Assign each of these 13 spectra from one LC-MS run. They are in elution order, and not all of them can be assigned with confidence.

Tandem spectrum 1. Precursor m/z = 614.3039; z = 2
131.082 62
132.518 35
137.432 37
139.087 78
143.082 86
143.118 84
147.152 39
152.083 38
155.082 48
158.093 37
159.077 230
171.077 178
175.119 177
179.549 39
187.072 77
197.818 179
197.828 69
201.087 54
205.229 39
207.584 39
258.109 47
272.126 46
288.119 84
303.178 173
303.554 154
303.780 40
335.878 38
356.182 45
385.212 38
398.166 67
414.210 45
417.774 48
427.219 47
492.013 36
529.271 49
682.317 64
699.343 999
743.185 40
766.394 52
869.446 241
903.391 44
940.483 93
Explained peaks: b8 = 699.34, y9 = 869.45, b2 = 159.08, int. P[Oxidation]G = 171.08, y1 = 175.12, y3 = 303.18, y10 = 940.48, int. P[Oxidation]G-CO = 143.08, b3 = 288.12, int. GE = 187.07, b5-H2O = 398.17, y7-NH3 = 682.32, a2 = 131.08, int. EA = 201.09, b6 = 529.27, int. GP = 155.08, int. GEA = 258.11, y4-H2O = 414.21, y1-NH3 = 158.09
Proposed peptides: {"TGEAGLP[Oxidation]GPEGAR": "moderate"}

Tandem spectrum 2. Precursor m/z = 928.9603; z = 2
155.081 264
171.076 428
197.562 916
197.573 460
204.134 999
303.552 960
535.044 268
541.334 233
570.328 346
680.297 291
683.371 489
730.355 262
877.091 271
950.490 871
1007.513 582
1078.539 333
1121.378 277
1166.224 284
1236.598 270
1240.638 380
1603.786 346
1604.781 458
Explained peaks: y2 = 204.13, y10 = 950.49, y11 = 1007.51, y7 = 683.37, y18+i = 1604.78, y6 = 570.33, y18 = 1603.79, y12 = 1078.54
Proposed peptides: {"VGPP[Oxidation]GPSGNAGPP[Oxidation]GP[Oxidation]P[Oxidation]GPVGK": "very low"}

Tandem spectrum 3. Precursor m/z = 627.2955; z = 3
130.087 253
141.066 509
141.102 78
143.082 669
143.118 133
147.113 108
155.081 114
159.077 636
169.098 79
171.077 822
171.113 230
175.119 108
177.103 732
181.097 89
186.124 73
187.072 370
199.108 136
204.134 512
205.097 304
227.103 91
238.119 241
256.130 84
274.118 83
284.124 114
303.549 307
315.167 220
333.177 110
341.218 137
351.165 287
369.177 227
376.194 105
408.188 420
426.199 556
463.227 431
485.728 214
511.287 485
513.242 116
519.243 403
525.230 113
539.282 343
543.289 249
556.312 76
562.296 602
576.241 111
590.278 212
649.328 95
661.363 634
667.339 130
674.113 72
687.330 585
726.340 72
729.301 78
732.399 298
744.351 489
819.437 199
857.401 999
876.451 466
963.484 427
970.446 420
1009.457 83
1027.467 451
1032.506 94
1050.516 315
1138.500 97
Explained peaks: y9 = 857.40, a2 = 159.08, y7 = 687.33, int. P[Oxidation]GPTG = 426.20, y2 = 204.13, y8 = 744.35, y11 = 1027.47, y10 = 970.45, y5 = 519.24, b2 = 187.07, int. P[Oxidation]GPTGI = 539.28, y1-NH3 = 130.09, int. GPT-H2O = 238.12, int. P[Oxidation]GPT = 369.18, y3-H2O = 315.17, y10²⁺ = 485.73, y6 = 590.28, int. GP[Oxidation]P[Oxidation] = 284.12, int. P[Oxidation]GPAGE = 525.23, y3 = 333.18, y1 = 147.11, y12-NH3 = 1138.50, int. GPT = 256.13, y11-H2O = 1009.46, y2-H2O = 186.12, y8-H2O = 726.34
Proposed peptides: {"GEP[Oxidation]GPTGIQGP[Oxidation]P[Oxidation]GPAGEEGK": "moderate", "GEPGP[Oxidation]TGIQGP[Oxidation]P[Oxidation]GPAGEEGK": "very low"}

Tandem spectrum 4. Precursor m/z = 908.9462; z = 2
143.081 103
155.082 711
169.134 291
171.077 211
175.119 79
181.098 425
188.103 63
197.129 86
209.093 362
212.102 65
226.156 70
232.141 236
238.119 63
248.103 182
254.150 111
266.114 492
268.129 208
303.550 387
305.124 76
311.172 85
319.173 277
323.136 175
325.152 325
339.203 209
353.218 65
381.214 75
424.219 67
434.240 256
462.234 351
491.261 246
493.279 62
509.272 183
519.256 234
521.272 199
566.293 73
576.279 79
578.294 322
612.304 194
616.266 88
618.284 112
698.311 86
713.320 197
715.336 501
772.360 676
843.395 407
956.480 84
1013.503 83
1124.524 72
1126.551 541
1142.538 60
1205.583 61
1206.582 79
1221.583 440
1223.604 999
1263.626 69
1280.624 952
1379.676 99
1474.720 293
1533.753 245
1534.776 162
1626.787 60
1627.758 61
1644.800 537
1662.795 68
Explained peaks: y13 = 1223.60, y14 = 1280.62, b2 = 155.08, y8 = 772.36, y12 = 1126.55, y18-H2O = 1644.80, y7 = 715.34, y9 = 843.40, b4 = 325.15, y16-H2O = 1474.72, y3 = 319.17, y2 = 232.14, b6-H2O = 519.26, int. P[Oxidation]G = 171.08, int. LAGP = 339.20, b3 = 268.13, y13²⁺ = 612.30, int. PP[Oxidation]GLAG = 509.27, y6 = 618.28, int. VGP = 254.15, int. P[Oxidation]G-CO = 143.08, y7-NH3 = 698.31, y10 = 956.48, y11 = 1013.50, y1 = 175.12, b7-H2O = 576.28, y13-NH3 = 1206.58, int. PP[Oxidation]GL = 381.21, y18 = 1662.80, y13-H2O = 1205.58
Proposed peptides: {"GPP[Oxidation]GP[Oxidation]VGPP[Oxidation]GLAGPP[Oxidation]GESGR": "low", "GP[Oxidation]P[Oxidation]GPVGPP[Oxidation]GLAGPP[Oxidation]GESGR": "very low"}

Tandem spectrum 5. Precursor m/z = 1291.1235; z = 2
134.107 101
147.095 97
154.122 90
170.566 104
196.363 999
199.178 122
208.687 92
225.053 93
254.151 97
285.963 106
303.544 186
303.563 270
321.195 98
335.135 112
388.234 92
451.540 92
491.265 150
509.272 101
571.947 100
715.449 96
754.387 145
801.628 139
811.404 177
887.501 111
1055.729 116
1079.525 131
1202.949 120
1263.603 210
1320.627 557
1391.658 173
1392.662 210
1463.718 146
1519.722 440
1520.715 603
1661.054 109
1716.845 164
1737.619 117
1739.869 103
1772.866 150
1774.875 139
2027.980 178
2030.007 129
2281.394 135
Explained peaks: y18+i = 1520.72, y15 = 1320.63, y18 = 1519.72, y14 = 1263.60, y16+i = 1392.66, y24 = 2027.98, y9 = 811.40, y16 = 1391.66, y21 = 1772.87, y8 = 754.39, y12 = 1079.53, int. PVGPTG = 509.27, int. GPV = 254.15
Proposed peptides: {"GENGPVGPTGPVGAAGPSGPNGPP[Oxidation]GPAGSR": "very low"}

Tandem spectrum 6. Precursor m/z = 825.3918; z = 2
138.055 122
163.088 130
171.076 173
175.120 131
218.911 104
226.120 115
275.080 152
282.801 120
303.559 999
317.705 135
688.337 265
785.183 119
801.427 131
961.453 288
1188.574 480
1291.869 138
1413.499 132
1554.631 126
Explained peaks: y12 = 1188.57, y10 = 961.45, y8 = 688.34, b2-H2O = 171.08, y1 = 175.12, y9 = 801.43
Proposed peptides: {"STLC[Carbamidomethyl]NLC[Carbamidomethyl]IGSASGPGR": "high"}
Matched intensity: 38%
Bond coverage: 5 of 15
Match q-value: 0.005

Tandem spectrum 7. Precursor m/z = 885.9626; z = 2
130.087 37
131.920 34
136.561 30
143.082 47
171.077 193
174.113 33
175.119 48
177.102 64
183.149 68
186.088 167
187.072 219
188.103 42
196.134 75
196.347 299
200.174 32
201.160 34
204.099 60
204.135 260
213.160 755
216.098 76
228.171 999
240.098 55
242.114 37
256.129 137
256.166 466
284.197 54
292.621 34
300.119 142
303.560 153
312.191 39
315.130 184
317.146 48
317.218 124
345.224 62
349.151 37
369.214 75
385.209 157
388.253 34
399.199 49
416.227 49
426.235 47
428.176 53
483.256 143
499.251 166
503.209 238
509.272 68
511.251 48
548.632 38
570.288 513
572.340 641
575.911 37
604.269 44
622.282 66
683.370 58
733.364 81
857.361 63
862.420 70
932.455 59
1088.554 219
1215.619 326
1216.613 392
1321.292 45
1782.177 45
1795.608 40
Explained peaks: a2 = 228.17, y6 = 572.34, b5 = 570.29, b2 = 256.17, y2 = 204.14, y11 = 1088.55, int. ENA = 315.13, int. NA = 186.09, b4 = 499.25, b3 = 385.21, int. PSA = 256.13, y3 = 317.22, int. SQ = 216.10, int. PSAI = 369.21, b6 = 683.37, int. PSAIG = 426.24, int. SQ-CO = 188.10, y1-NH3 = 130.09, y4 = 388.25
Proposed peptides: {"[Carbamidomethyl]-VVENALTEASQPSAIGK": "low"}

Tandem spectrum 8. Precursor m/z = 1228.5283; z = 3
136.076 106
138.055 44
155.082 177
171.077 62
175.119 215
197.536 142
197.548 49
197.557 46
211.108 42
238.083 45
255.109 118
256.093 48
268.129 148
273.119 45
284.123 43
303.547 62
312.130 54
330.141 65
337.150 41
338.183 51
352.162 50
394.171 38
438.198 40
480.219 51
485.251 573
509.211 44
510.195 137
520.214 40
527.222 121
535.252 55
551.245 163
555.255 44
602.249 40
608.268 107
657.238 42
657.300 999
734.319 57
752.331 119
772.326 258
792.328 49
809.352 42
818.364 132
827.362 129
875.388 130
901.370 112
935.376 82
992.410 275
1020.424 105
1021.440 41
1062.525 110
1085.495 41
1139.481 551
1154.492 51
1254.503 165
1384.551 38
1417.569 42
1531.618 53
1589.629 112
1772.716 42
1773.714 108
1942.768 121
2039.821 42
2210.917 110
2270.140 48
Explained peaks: y5 = 657.30, y3 = 485.25, y9 = 1139.48, y8 = 992.41, y6 = 772.33, y1 = 175.12, int. GP = 155.08, y10 = 1254.50, int. P[Oxidation]P[Oxidation]GPP[Oxidation]G = 551.25, int. P[Oxidation]GP = 268.13, b10 = 827.36, b6-H2O = 527.22, b9-H2O = 752.33, b3-H2O = 255.11, imm. Y = 136.08, y19²⁺ = 1020.42, b4 = 330.14, int. GP[Oxidation] = 171.08, int. P[Oxidation]GPP[Oxidation]GP = 535.25, b4-H2O = 312.13, y13 = 1531.62, y2 = 338.18, b3-NH3 = 256.09, b3 = 273.12, int. GP[Oxidation]P[Oxidation] = 284.12, y16 = 1772.72, int. PP[Oxidation] = 211.11, y11 = 1417.57, y19 = 2039.82, b10-H2O = 809.35, b7 = 602.25, int. P[Oxidation]GPP[Oxidation]G = 438.20
Proposed peptides: {"GSQGSQGPAGP[Oxidation]P[Oxidation]GPP[Oxidation]GPP[Oxidation]GPP[Oxidation]GPSGGGYDFGYDGDFYR": "very low", "GSQGSQGPAGPP[Oxidation]GP[Oxidation]P[Oxidation]GPP[Oxidation]GPP[Oxidation]GPSGGGYDFGYDGDFYR": "very low"}

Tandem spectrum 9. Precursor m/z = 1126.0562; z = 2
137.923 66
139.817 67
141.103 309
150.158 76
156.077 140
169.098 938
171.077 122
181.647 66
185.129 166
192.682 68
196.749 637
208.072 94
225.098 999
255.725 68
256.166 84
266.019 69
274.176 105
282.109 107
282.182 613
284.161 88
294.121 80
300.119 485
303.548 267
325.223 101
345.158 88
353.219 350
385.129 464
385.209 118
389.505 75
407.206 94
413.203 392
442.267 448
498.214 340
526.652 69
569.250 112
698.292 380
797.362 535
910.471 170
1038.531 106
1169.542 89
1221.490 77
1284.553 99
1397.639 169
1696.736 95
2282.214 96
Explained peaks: b2 = 225.10, int. LPA = 282.18, b7 = 797.36, int. PSD = 300.12, b3 = 385.13, y5 = 442.27, int. DLPS = 413.20, b6 = 698.29, int. PALA = 353.22, b4 = 498.21, b12 = 1397.64, b5 = 569.25, int. PSD-H2O = 282.11, y3 = 274.18, b11 = 1284.55, b15 = 1696.74, int. C[Carbamidomethyl]IA = 345.16, y3-H2O = 256.17
Proposed peptides: {"SHC[Carbamidomethyl]IAEVKEDDLPSDLPALAA": "very high"}
Matched intensity: 58%
Bond coverage: 11 of 20
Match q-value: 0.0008
From protein: Albumin (ALB, P35747)
Protein's organism: Equus caballus

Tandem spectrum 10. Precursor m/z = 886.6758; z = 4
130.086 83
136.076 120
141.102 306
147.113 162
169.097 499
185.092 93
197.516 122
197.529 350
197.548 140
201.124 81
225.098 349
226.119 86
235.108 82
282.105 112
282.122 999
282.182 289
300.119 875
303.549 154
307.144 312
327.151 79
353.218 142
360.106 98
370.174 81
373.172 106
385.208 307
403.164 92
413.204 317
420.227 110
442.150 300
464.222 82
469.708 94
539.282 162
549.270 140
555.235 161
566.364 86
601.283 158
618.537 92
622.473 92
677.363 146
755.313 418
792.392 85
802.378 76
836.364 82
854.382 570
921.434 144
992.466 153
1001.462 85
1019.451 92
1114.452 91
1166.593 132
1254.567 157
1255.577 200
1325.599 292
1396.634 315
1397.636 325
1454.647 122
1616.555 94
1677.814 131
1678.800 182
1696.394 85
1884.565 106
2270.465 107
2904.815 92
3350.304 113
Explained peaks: b2 = 282.12, int. PSD = 300.12, b7 = 854.38, int. PA = 169.10, b6 = 755.31, y12+i = 1397.64, int. DLPS = 413.20, y12 = 1396.63, y2 = 307.14, int. PA-CO = 141.10, b3 = 442.15, y11 = 1325.60, int. LPA = 282.18, y10+i = 1255.58, y1 = 147.11, int. PALAAD = 539.28, b4 = 555.24, y10 = 1254.57, y8 = 992.47, y5 = 677.36, y7 = 921.43, int. PALA = 353.22, y4 = 549.27, y15 = 1677.81, b12 = 1454.65, y3 = 420.23, int. KED = 373.17, int. EDD = 360.11, int. PS = 185.09, int. EIC[Carbamidomethyl] = 403.16, y6 = 792.39, y1-NH3 = 130.09, b7-H2O = 836.36, b22³⁺ = 802.38
Proposed peptides: {"[Carbamidomethyl]-SHC[Carbamidomethyl]IAEVKEDDLPSDLPALAADFAEDKEIC[Carbamidomethyl]K": "moderate", "SH[Carbamidomethyl]C[Carbamidomethyl]IAEVKEDDLPSDLPALAADFAEDKEIC[Carbamidomethyl]K": "very low"}

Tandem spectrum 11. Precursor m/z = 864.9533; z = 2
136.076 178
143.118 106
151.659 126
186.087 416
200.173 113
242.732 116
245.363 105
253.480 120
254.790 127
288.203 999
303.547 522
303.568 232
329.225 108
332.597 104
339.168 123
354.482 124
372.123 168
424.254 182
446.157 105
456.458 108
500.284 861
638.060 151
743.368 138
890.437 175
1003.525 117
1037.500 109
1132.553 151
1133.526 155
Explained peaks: y2 = 288.20, y4 = 500.28, b2 = 186.09, y7 = 890.44, y6 = 743.37, b4-NH3 = 339.17, y8 = 1003.53
Proposed peptides: {"GQLGLQELFQDPDLR": "very high"}
Matched intensity: 47%
Bond coverage: 6 of 14
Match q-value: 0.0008
From protein: Serpin family F member 2 (SERPINF2, A0A9L0TER8)
Protein's organism: Equus caballus

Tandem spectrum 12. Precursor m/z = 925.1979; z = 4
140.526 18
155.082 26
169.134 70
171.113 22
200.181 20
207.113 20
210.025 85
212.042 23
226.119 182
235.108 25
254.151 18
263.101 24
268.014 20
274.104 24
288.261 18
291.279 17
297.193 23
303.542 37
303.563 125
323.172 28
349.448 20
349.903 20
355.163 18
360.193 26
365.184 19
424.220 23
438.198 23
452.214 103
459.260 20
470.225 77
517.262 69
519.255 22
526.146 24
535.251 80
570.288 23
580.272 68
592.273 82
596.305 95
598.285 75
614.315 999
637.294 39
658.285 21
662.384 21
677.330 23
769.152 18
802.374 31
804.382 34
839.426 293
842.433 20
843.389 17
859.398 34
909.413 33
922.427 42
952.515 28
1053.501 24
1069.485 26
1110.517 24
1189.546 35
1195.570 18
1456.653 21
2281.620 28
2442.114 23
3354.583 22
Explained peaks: y5 = 614.32, y7 = 839.43, int. PQ = 226.12, y5-H2O = 596.31, int. PP[Oxidation]GP[Oxidation]PG = 535.25, b7 = 598.29, y4 = 517.26, b7-H2O = 580.27, b11 = 922.43, b8-H2O = 637.29, b14 = 1189.55, int. PQP = 323.17, y8 = 952.52, int. GP = 155.08, int. FS = 235.11, b3 = 274.10, int. FD = 263.10, int. P[Oxidation]GP[Oxidation]PG = 438.20, a7 = 570.29, int. PGP[Oxidation]PGP = 519.26, int. FS-CO = 207.11, int. PGP[Oxidation]P = 365.18, int. GPV = 254.15
Proposed peptides: {"TGDAGPVGPP[Oxidation]GP[Oxidation]PGP[Oxidation]PGPPGPPSGGFDFSFLPQPP[Oxidation]QEK": "very low", "TGDAGPVGP[Oxidation]PGPP[Oxidation]GP[Oxidation]PGPPGPPSGGFDFSFLPQPP[Oxidation]QEK": "very low", "TGDAGPVGP[Oxidation]PGP[Oxidation]PGPP[Oxidation]GPPGPPSGGFDFSFLPQPP[Oxidation]QEK": "very low"}

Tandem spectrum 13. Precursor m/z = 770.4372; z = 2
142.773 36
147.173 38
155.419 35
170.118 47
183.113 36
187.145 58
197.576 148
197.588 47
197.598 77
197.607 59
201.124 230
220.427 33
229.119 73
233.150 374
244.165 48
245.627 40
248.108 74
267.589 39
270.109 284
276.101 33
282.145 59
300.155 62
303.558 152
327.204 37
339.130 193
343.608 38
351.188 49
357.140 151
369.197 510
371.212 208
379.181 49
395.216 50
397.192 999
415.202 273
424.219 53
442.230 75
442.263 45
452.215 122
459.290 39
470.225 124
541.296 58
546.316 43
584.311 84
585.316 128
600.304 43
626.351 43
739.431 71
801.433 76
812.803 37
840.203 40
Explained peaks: y2 = 233.15, a2 = 201.12, y8 = 801.43, b2 = 229.12, b8 = 739.43, b3 = 300.16, b3-H2O = 282.15, b7 = 626.35
Proposed peptides: {"EVALGVGIPGDSIVTL": "moderate"}

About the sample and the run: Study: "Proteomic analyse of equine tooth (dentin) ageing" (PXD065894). The sample under study is from Equus caballus. The sample: material: dentin. Digestion enzyme: trypsin. What were the spectra measured on? Q Exactive HF.